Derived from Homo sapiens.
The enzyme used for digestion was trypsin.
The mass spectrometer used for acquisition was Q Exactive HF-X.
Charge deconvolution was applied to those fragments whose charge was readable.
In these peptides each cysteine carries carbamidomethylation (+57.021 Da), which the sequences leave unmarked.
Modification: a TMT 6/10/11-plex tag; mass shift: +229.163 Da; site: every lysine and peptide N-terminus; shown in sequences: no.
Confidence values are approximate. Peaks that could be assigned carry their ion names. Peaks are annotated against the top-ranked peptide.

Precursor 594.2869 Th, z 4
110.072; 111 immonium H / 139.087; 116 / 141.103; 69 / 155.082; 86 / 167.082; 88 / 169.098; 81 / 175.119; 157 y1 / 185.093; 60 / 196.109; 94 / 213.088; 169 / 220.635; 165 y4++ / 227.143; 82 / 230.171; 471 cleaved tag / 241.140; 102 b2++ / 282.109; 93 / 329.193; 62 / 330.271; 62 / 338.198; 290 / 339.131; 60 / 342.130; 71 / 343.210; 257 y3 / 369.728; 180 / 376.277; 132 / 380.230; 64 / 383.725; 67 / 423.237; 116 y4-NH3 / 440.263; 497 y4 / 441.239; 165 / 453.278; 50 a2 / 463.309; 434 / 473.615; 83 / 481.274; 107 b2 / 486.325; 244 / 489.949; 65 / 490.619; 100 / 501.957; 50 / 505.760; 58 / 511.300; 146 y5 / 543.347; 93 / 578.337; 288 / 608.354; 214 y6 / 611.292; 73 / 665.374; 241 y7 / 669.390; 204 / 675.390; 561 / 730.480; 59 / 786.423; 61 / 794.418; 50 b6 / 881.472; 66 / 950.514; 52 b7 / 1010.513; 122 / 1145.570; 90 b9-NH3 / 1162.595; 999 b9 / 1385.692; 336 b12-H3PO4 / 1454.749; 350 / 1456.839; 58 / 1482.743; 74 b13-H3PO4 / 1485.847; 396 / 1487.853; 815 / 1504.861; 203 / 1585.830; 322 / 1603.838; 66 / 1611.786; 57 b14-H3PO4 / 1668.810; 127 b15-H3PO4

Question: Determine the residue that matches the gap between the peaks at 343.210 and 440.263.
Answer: Peak-to-peak difference 97.053; matches proline (P), residue mass 97.053.

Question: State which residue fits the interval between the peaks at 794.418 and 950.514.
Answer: The match is arginine (R): gap 156.096, residue mass 156.101.

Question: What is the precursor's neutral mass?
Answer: Multiplying (m/z − 1.00728) by 4 gives a neutral mass of 2373.118 Da.

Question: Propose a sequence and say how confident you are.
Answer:
* NHAGGQRPDPGS[Phospho]PEGPAPPAR | 0.99

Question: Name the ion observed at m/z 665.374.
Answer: At m/z 665.374 the ion is y7, which denotes the last 7 residues (GPAPPAR), charge 1+.

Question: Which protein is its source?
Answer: GTP-binding protein REM 2 (REM2, Q8IYK8), residues 284 to 304.

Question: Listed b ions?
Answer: b2, b6, b7 and b9.

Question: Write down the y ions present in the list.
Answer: y1, y3, y4, y5, y6 and y7.